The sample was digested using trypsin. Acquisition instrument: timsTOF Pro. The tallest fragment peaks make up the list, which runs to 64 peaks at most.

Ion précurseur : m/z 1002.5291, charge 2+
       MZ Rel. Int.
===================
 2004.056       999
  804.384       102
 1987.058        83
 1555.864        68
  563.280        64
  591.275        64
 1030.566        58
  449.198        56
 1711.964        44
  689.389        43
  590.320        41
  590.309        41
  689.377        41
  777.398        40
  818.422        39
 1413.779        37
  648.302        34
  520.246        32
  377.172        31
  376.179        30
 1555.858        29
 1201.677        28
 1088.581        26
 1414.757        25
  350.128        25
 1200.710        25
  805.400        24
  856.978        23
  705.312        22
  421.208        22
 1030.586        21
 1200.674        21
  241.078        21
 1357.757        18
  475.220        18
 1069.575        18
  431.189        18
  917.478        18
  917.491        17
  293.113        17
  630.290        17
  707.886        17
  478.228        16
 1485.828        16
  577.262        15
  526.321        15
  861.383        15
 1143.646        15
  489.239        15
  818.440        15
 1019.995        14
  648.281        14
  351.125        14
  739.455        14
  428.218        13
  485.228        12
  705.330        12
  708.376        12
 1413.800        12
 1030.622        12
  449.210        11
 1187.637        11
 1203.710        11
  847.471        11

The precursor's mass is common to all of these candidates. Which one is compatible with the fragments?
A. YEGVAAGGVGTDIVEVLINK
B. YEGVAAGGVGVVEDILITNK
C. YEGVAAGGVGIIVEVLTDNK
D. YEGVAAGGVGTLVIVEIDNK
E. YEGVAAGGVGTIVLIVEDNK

(C)
Looking at matched b and y ions, we get 13 for A, 13 for B, 20 for C, 14 for D and 14 for E.

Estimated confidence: near certain
Labelled peaks: b2 = 293.113; b3 = 350.128; y3 = 376.179; a4 = 421.208; b4-18 = 431.189; b4 = 449.198; b5 = 520.246; a6 = 563.280; y5 = 590.309; b6 = 591.275; b7-18 = 630.290; b7 = 648.302; y6 = 689.377; b8 = 705.312; b9 = 804.384; y7 = 818.422; y18-18^2 = 847.471; y8 = 917.491; y9 = 1030.586; b12-18 = 1069.575; y10 = 1143.646; y11 = 1200.674; y11 isotope = 1201.677; y14 = 1413.800; b15 = 1414.757; y16 = 1555.864; y18 = 1711.964; parent = 2004.056